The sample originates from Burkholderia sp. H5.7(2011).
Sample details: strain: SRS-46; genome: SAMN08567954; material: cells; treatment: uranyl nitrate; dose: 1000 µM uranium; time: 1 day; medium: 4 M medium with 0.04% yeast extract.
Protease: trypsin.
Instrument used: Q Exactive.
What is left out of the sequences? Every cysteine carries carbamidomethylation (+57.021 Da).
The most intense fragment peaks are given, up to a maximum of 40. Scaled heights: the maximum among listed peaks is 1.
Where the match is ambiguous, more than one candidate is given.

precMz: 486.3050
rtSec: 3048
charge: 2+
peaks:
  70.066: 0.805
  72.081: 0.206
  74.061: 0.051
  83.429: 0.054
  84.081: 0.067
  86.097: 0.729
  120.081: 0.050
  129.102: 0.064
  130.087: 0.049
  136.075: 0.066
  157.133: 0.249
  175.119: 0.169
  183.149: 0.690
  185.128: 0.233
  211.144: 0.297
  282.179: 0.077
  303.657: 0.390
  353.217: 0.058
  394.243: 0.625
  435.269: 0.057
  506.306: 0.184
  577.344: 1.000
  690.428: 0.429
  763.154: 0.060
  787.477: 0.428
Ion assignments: 175.119 -> y1, 435.269 -> y3, 506.306 -> y4, 577.344 -> y5, 690.428 -> y6, 787.477 -> y7, 394.243 -> y7²⁺, 185.128 -> b2, 282.179 -> b3, 157.133 -> a2, 183.149 -> internal-PL-CO, 211.144 -> internal-PL, 353.217 -> internal-APLA, 70.066 -> imm(P), 86.097 -> imm(L/I), 120.081 -> imm(F)
ID: LAPLAALFR [almost certain]
Chemical formula: C47H78N12O10 | Mass error: -1.0 ppm | Matched intensity: 86% | Bond coverage: 6 of 8 | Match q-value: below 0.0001 | Measured neutral mass: 970.595 Da